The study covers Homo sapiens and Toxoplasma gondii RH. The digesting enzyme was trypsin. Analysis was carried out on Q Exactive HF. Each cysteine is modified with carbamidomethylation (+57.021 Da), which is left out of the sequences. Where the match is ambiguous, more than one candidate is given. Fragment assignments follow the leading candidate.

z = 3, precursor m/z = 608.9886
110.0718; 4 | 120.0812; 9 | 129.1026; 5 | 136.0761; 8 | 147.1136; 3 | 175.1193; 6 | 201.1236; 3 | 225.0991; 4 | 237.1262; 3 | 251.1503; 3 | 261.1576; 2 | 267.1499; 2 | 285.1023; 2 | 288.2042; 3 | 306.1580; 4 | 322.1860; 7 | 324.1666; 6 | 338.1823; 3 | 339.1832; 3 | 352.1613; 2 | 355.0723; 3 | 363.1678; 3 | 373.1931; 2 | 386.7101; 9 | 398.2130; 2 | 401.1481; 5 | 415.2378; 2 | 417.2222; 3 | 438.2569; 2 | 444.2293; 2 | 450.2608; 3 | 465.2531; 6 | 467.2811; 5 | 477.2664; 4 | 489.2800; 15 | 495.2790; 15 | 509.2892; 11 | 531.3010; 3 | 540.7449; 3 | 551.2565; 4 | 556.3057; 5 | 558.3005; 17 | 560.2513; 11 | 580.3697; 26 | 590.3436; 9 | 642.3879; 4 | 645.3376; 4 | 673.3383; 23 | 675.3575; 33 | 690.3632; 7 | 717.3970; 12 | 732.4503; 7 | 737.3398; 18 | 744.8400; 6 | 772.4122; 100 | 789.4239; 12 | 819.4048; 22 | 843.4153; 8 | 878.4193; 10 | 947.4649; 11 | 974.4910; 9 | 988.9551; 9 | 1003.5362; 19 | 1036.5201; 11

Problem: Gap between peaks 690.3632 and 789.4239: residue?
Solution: Measured gap 99.0607 versus residue mass 99.0684: a match to valine (V).

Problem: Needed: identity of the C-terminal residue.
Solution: Residue: arginine (R).

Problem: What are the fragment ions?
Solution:
y1 +R: 175.1193
y2 +L: 288.2042
y4 +SN: 489.2800
y5 +W: 675.3575
y5^2: 338.1823
y6 +P: 772.4122
y6^2: 386.7101
y8 +YT: 1036.5201
b6: 690.3632
b7 +V: 789.4239
b5-NH3: 560.2513
b6-NH3: 673.3383
int HVD: 352.1613
imm H: 110.0718
imm Y: 136.0761

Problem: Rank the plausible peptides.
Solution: QPHVDIVYTPWSNLR
Confidence in the match: 0.99
Close rivals: none

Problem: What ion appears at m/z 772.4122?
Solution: m/z 772.4122 is y6: the last 6 residues (PWSNLR), charge 1+.

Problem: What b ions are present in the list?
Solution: b6 and b7.